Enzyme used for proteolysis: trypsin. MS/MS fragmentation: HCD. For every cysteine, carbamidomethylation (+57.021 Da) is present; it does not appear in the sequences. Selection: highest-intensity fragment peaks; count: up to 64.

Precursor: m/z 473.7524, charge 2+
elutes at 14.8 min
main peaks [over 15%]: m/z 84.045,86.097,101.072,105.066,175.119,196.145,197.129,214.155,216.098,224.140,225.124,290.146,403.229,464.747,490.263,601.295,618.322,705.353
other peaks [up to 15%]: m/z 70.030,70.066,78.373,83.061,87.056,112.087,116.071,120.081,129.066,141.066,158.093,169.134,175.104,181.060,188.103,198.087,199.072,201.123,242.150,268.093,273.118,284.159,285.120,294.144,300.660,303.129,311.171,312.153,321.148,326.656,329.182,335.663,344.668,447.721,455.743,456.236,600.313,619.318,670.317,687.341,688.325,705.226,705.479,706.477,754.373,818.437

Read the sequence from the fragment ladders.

At charge 2+, a precursor m/z of 473.7524 gives a neutral mass of 945.490 Da.

The y series is read from the C-terminus and starts from water plus a proton (19.018):
y1 175.119: +156.101 = R
y2 290.146: +115.027 = D
y3 403.229: +113.083 = L/I
y4 490.263: +87.034 = S
y5 618.322: +128.059 = Q
y6 705.353: +87.031 = S
y7 818.437: +113.084 = L/I
What remains between the final y ion and the whole peptide (MH+)? 128.06 = Q

Beginning at a proton (1.007), read the b ions from the N-terminus:
b2 242.150: +241.143 = tentatively L/I + Q, order unknown
b3 329.182: +87.032 = S

The spectrum is assigned to QLSQSLDR, calculated mass 945.488 Da. Note that the steps do not separate L from I.

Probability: 99%
Annotated peaks: 705.35 y6+, 464.75 p-H2O++, 490.26 y4+, 175.12 y1+, 214.16 a2+, 86.10 L/I immonium, 84.05 Q-NH3 immonium, 101.07 a1+, 224.14 b2-H2O+, 601.30 y5-NH3+, 216.10 internal SQ, 618.32 y5+, 225.12 b2-NH3+, 290.15 y2+, 403.23 y3+, 311.17 b3-H2O+, 344.67 y6-NH3++, 818.44 y7+, 242.15 b2+, 273.12 y2-NH3+, 300.66 y5-H2O++, 312.15 b3-NH3+, 198.09 internal SQ-H2O, 688.33 y6-NH3+, 754.37 b7-H2O+, 687.34 y6-H2O+, 112.09 R-NH3 immonium, 329.18 b3+, 158.09 y1-NH3+, 285.12 internal SQS-H2O, 600.31 y5-H2O+, 201.12 internal LS, 303.13 internal SQS, 188.10 internal SQ-CO